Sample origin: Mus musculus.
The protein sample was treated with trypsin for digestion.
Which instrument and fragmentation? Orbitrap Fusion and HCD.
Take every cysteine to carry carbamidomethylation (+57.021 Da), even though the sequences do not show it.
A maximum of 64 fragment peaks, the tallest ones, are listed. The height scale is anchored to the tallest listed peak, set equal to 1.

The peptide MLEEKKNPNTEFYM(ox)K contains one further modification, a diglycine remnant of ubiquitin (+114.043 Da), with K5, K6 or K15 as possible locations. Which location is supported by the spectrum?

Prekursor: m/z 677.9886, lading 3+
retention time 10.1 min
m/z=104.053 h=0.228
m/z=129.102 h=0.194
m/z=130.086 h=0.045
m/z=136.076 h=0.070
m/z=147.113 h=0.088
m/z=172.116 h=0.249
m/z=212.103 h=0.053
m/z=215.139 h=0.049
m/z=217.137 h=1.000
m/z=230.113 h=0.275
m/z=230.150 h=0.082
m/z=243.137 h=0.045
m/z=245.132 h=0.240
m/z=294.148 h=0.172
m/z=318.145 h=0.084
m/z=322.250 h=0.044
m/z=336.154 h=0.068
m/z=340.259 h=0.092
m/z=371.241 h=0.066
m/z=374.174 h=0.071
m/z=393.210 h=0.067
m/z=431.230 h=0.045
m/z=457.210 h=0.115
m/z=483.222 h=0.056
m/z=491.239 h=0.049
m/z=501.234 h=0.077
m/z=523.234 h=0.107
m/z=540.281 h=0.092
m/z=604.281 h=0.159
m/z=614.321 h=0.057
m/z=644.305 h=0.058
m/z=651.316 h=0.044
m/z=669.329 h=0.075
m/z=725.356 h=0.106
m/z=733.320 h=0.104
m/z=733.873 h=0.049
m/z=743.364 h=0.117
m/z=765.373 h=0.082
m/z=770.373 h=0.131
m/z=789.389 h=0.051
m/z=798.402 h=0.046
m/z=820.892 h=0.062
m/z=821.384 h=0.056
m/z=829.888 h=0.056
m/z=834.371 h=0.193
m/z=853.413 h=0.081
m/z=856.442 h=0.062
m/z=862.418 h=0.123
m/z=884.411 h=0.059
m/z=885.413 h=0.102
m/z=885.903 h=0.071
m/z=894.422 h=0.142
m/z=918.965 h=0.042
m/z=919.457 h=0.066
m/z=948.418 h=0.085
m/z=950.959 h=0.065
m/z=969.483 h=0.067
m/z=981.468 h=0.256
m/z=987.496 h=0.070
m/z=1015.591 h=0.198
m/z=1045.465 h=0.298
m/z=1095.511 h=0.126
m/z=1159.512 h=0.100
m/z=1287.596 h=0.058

On the basis of y10(2+) at 644.305 and y10 at 1287.596, the site that fits is K5, not K6. Fits K5, not K15: y2 at 294.148, y6 at 834.371 and y8 at 1045.465. The modification lies on K5, hence MLEEK(gg)KNPNTEFYM(ox)K.

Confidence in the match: confident, 98%
Fragment annotation: {"104.053": "immonium M", "129.102": "y1-H2O", "130.086": "y1-NH3", "136.076": "immonium Y", "147.113": "y1", "212.103": "internal NP", "217.137": "a2", "230.150": "y2-CH4SO", "245.132": "b2", "294.148": "y2", "371.241": "internal K(gg)K", "374.174": "b3", "393.210": "y3-CH4SO", "457.210": "y3", "491.239": "y8-CH4SO(2+)", "523.234": "y8(2+)", "540.281": "y4-CH4SO", "604.281": "y4", "614.321": "internal EK(gg)KN", "644.305": "y10(2+)", "733.320": "y5", "765.373": "y11(2+)", "770.373": "y6-CH4SO", "820.892": "y12-H2O(2+)", "821.384": "y12-NH3(2+)", "829.888": "y12(2+)", "834.371": "y6", "862.418": "y13-CH4SO(2+)", "884.411": "y7-CH4SO", "885.413": "y13-H2O(2+)", "885.903": "y13-NH3(2+)", "894.422": "y13(2+)", "918.965": "y14-CH4SO(2+)", "948.418": "y7", "950.959": "y14(2+)", "969.483": "b7-H2O", "981.468": "y8-CH4SO", "987.496": "b7", "1045.465": "y8", "1095.511": "y9-CH4SO", "1159.512": "y9", "1287.596": "y10"}